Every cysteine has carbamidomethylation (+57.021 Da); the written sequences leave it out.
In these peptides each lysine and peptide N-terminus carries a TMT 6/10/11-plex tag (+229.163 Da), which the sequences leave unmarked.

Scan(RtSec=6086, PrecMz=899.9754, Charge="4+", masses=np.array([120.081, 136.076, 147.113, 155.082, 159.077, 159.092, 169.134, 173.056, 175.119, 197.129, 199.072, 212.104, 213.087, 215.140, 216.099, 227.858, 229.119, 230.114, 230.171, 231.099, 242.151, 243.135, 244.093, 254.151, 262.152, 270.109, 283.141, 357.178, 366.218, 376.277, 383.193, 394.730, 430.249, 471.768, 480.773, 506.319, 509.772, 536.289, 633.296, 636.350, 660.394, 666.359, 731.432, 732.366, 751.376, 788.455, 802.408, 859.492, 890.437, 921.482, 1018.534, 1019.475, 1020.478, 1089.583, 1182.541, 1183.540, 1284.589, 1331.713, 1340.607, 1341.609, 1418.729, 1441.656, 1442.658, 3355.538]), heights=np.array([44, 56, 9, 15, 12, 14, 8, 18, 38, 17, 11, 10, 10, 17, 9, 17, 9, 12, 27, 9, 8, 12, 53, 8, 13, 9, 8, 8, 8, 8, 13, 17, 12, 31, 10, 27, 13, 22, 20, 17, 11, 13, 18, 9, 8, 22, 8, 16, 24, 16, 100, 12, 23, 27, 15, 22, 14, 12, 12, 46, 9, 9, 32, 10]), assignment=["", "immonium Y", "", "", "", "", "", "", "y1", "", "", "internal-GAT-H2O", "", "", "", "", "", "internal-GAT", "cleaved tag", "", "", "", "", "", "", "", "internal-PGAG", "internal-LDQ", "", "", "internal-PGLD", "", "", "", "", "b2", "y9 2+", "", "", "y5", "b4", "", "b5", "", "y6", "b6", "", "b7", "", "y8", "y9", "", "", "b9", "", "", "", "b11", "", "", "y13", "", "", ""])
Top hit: YLPGAGATEIELATQLSAYADTLPGLDQYAVR, probability 90%
Modifications: only the fixed ones
Cleavages seen: 13 of 31
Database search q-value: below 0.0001
Source protein: T-complex protein 1 subunit theta (CCT8, Q7K3J0)
Residues: 408-439
Species: Drosophila melanogaster
Neutral mass: 3595.872 Da
Order not shown by the fragments: Y1-L2, P3-G4, T8-E9, I10-E11, L12-Y19, A20-L23, G25-L26, Q28-V31

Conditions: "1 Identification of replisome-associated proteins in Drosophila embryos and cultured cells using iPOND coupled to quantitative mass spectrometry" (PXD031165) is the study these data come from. The sample derives from Drosophila melanogaster. The protease here was trypsin. How were the ions fragmented? By HCD.